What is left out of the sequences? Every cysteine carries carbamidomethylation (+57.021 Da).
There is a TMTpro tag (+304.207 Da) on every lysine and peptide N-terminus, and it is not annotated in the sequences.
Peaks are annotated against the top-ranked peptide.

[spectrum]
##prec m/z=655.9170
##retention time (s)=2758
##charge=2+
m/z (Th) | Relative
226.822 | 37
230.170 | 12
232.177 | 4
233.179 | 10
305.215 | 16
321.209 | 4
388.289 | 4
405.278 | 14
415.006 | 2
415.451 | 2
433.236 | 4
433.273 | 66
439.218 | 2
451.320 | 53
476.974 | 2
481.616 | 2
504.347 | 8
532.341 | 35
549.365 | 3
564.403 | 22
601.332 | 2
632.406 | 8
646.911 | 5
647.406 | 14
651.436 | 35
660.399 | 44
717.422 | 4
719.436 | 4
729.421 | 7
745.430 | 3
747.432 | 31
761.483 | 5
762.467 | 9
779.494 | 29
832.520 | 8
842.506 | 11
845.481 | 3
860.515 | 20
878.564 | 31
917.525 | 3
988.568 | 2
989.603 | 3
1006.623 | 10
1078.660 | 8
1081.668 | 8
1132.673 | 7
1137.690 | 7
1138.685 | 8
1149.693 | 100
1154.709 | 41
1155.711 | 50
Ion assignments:
451.320 y1 +K
564.403 y2 +L
651.436 y3 +S
779.494 y5 +AG
878.564 y6 +V
433.273 b1 +Q
532.341 b2 +V
660.399 b4 +AG
747.432 b5 +S
860.515 b6 +L
761.483 y5-18
762.467 y5-17
729.421 b5-18
842.506 b6-18
405.278 a1
504.347 a2
632.406 a4
719.436 a5
832.520 a6
646.911 precursor-18^2
647.406 precursor-17^2
305.215 cleaved tag
Top candidate: QVAGSLK
Reliability: 0.95
Mods: only the fixed ones
Elemental formula: C46[13C]14H105N11[15N]4O16
Calculated monoisotopic mass: 1309.8215 Da
Matched intensity: 58%
Bonds covered: 5 of 6
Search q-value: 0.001
Protein match: ATP synthase subunit alpha (atpA, Q6MGM5)
Taxon: Bdellovibrio bacteriovorus
Order taken from the database: A3-G4

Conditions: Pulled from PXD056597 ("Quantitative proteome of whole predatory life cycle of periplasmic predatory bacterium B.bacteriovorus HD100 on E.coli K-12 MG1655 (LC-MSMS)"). The sample was prepared from Bdellovibrio bacteriovorus HD100. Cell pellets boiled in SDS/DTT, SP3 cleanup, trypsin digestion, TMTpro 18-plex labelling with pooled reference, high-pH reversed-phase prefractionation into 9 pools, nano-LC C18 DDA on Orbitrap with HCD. Sample details: strain: HD100 and K-12 MG1655; material: cell pellet; genotype: wild type; medium: Ca/HEPES buffer. The proteins were cleaved with trypsin. For these measurements the instrument was Orbitrap Fusion Lumos.